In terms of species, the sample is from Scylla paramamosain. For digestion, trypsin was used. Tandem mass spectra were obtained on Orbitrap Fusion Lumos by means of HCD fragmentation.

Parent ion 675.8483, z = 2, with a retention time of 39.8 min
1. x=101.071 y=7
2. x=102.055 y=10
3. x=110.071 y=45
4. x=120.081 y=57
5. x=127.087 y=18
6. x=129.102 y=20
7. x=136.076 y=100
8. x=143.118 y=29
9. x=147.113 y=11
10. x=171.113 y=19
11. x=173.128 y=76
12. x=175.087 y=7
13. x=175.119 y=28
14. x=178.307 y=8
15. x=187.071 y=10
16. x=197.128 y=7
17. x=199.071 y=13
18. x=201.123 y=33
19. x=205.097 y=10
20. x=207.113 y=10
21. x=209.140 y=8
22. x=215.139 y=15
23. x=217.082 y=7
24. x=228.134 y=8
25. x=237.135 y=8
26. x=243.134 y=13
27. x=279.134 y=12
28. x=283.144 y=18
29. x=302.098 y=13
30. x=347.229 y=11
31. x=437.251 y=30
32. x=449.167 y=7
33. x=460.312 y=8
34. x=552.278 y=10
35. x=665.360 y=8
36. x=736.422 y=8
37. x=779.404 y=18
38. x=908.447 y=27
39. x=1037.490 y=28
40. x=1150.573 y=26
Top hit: SILEENLDYVR, fairly high, 90%
PTMs: none
Calculated monoisotopic mass: 1349.6827 Da
Explained intensity: 54%
Precursor neutral mass: 1349.682 Da
Residues whose order the peaks leave open: S1-I2, Y9-V10
Assigned peaks: 102.055 immonium E, 136.076 immonium Y, 173.128 a_2, 175.119 y_1, 201.123 b_2, 215.139 internal-LE-CO, 228.134 internal-NL, 243.134 internal-LE, 437.251 y_3, 552.278 y_4, 665.360 y_5, 779.404 y_6, 908.447 y_7, 1037.490 y_8, 1150.573 y_9